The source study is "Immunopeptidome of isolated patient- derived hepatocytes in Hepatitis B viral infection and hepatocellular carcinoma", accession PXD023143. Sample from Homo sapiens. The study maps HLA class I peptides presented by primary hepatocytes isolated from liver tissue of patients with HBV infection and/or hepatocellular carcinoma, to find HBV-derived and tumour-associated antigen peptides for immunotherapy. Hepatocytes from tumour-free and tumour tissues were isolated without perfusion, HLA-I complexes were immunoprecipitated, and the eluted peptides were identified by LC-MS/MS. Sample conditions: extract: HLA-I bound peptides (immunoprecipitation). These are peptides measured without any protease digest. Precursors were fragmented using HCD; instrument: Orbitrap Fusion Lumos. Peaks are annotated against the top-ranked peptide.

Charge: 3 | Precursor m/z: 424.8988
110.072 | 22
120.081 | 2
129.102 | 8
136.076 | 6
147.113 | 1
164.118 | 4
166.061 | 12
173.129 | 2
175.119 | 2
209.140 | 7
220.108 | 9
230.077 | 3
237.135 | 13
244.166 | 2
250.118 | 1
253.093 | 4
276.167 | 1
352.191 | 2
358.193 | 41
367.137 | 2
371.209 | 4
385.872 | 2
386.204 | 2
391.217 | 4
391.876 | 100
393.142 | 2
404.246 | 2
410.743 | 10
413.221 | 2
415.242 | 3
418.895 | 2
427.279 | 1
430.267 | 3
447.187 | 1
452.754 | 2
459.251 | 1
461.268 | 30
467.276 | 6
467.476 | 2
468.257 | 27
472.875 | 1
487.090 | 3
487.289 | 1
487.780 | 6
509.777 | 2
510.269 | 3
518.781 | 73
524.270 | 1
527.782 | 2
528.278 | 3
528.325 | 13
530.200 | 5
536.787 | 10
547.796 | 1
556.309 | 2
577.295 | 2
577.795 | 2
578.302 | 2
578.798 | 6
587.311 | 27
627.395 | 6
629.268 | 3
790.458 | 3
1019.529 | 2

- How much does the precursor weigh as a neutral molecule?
  M = (m/z − 1.00728) × 3 = 1271.675 Da.

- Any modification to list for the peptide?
  No.

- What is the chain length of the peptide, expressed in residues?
  Length: 10 residues.

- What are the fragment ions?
  276.167 is y2 +RT; 404.246 is y6^2; 461.268 is y7^2 +N; 518.781 is y8^2 +D; 587.311 is y9^2 +H; 391.876 is y9^3; 237.135 is b2 +VH; 629.268 is b5 +DNY; 415.242 is y3-NH3; 528.325 is y4-NH3; 627.395 is y5-NH3; 790.458 is y6-NH3; 452.754 is y7-NH3^2; 1019.529 is y8-NH3; 509.777 is y8-H2O^2; 510.269 is y8-NH3^2; 578.302 is y9-H2O^2; 578.798 is y9-NH3^2; 209.140 is a2; 418.895 is precursor-H2O^3; 230.077 is internal DN; 253.093 is internal HD; 367.137 is internal HDN; 393.142 is internal DNY; 530.200 is internal HDNY; 110.072 is imm. H; 136.076 is imm. Y

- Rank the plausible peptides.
  VHDNYVIRRT
Certainty: 99%